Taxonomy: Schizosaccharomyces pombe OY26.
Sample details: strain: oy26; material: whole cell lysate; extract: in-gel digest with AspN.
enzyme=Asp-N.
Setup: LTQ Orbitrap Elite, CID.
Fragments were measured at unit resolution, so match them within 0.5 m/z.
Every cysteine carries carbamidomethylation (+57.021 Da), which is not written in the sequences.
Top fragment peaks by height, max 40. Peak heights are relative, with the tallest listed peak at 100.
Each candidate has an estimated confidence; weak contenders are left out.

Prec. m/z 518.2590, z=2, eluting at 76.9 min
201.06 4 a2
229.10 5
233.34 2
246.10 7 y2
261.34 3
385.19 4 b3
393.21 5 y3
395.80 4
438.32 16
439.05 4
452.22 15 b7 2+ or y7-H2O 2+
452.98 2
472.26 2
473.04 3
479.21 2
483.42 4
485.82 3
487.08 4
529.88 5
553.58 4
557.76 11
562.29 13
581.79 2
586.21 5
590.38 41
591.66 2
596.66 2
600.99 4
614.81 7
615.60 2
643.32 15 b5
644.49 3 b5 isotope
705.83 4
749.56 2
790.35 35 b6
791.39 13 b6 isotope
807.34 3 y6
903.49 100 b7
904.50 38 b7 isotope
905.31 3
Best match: DLREEFIN (prob. 0.99)
Mods: none; Monoisotopic mass: 1034.5033 Da; Mass error: +0.2 ppm; Matched intensity: 60%; Cleavages seen: 5 of 7; Protein: Argininosuccinate synthase (arg12, O94354)